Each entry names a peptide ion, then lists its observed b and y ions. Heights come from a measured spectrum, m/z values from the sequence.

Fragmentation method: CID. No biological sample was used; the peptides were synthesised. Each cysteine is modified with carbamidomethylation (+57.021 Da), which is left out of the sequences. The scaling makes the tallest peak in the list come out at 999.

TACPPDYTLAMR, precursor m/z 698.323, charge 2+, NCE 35
'306.159' '7' y2
'333.123' '56' b3
'377.197' '16' y3
'430.175' '4' b4
'435.213' '3' y7^2+
'483.739' '40' y8^2+
'490.281' '11' y4
'527.228' '8' b5
'532.266' '637' y9^2+
'591.328' '27' y5
'612.281' '999' y10^2+
'642.255' '14' b6
'647.800' '7' y11^2+
'754.392' '25' y6
'805.319' '12' b7
'869.419' '8' y7
'906.366' '97' b8
'966.471' '66' y8
'1019.450' '6' b9
'1063.524' '702' y9
'1090.487' '6' b10
'1221.528' '6' b11
'1223.555' '21' y10
'1294.592' '1' y11

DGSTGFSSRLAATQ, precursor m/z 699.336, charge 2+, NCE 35
'248.124' '257' y2
'260.088' '7' b3
'319.161' '258' y3
'361.135' '11' b4
'390.198' '73' y4
'417.227' '1' y8^2+
'418.157' '15' b5
'448.199' '4' b9^2+
'503.282' '100' y5
'519.272' '18' y10^2+
'540.259' '42' b11^2+
'565.225' '52' b6
'569.796' '77' y11^2+
'575.778' '99' b12^2+
'613.312' '32' y12^2+
'626.302' '407' b13^2+
'641.823' '53' y13^2+
'652.257' '31' b7
'659.383' '90' y6
'739.289' '21' b8
'746.416' '129' y7
'833.448' '294' y8
'895.390' '187' b9
'980.516' '98' y9
'1008.474' '273' b10
'1037.537' '119' y10
'1079.512' '999' b11
'1138.585' '20' y11
'1150.549' '768' b12
'1225.617' '1' y12
'1251.596' '414' b13

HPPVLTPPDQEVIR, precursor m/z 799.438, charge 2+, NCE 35
'235.119' '23' b2
'288.203' '1' y2
'332.172' '1' b3
'387.271' '7' y3
'431.240' '3' b4
'477.256' '4' y8^2+
'477.756' '4' b9^2+
'516.314' '4' y4
'544.324' '11' b5
'584.322' '1' y10^2+
'606.306' '1' b11^2+
'633.856' '1' y11^2+
'644.373' '83' y5
'645.372' '56' b6
'655.841' '1' b12^2+
'682.383' '22' y12^2+
'712.383' '2' b13^2+
'730.909' '999' y13^2+
'742.425' '4' b7
'759.400' '9' y6
'839.477' '1' b8
'856.452' '6' y7
'953.505' '106' y8
'954.504' '98' b9
'1054.553' '38' y9
'1082.563' '1' b10
'1167.637' '16' y10
'1211.605' '4' b11
'1266.705' '23' y11
'1310.674' '2' b12
'1363.758' '92' y12
'1423.758' '5' b13
'1460.811' '3' y13

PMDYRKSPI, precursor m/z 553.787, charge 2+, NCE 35
'229.101' '607' b2
'229.155' '607' y2
'316.187' '154' y3
'332.150' '3' b5^2+
'344.127' '306' b3
'382.227' '138' y6^2+
'396.197' '60' b6^2+
'439.713' '302' b7^2+
'439.740' '302' y7^2+
'444.282' '57' y4
'488.239' '404' b8^2+
'505.260' '366' y8^2+
'600.383' '63' y5
'663.292' '76' b5
'763.446' '444' y6
'791.387' '507' b6
'878.419' '999' b7
'878.473' '999' y7
'975.472' '18' b8
'1009.514' '125' y8

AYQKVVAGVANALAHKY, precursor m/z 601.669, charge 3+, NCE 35
'182.081' '32' y1
'224.121' '1' y3^2+
'235.108' '97' b2
'259.640' '3' y4^2+
'310.176' '198' y2
'316.182' '14' y5^2+
'345.203' '25' b6^2+
'351.700' '38' y6^2+
'363.166' '83' b3
'380.721' '10' b7^2+
'408.722' '199' y7^2+
'409.232' '199' b8^2+
'444.240' '395' y8^2+
'447.235' '193' y3
'458.766' '168' b9^2+
'491.261' '64' b4
'493.775' '46' y9^2+
'494.285' '114' b10^2+
'518.272' '999' y4
'522.285' '194' y10^2+
'551.306' '155' b11^2+
'557.804' '168' y11^2+
'586.825' '379' b12^2+
'590.330' '317' b5
'607.338' '33' y12^2+
'631.356' '427' y5
'643.367' '34' b13^2+
'656.872' '538' y13^2+
'678.885' '23' b14^2+
'689.398' '267' b6
'702.393' '245' y6
'720.920' '445' y14^2+
'747.415' '300' b15^2+
'760.435' '186' b7
'784.949' '556' y15^2+
'811.462' '330' b16^2+
'816.436' '441' y7
'817.457' '610' b8
'866.481' '25' y16^2+
'887.473' '336' y8
'916.525' '324' b9
'986.542' '19' y9
'987.562' '170' b10
'1043.563' '61' y10
'1101.605' '15' b11
'1114.600' '34' y11
'1172.642' '35' b12
'1213.669' '20' y12
'1285.726' '7' b13
'1312.737' '9' y13
'1356.763' '23' b14
'1440.832' '2' y14
'1493.822' '1' b15

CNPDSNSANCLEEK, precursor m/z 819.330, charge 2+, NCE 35
'275.081' '155' b2
'276.155' '47' y2
'372.134' '12' b3
'405.198' '53' y3
'432.200' '1' y7^2+
'487.161' '37' b4
'518.282' '63' y4
'574.193' '29' b5
'576.253' '2' y10^2+
'678.313' '127' y5
'682.293' '999' y12^2+
'688.236' '48' b6
'739.315' '43' y13^2+
'775.268' '45' b7
'792.356' '245' y6
'846.305' '32' b8
'863.393' '164' y7
'950.425' '246' y8
'960.348' '29' b9
'1064.468' '147' y9
'1120.378' '22' b10
'1151.500' '183' y10
'1233.462' '43' b11
'1266.527' '57' y11
'1362.505' '53' b12
'1363.579' '812' y12
'1477.622' '1' y13
'1491.547' '31' b13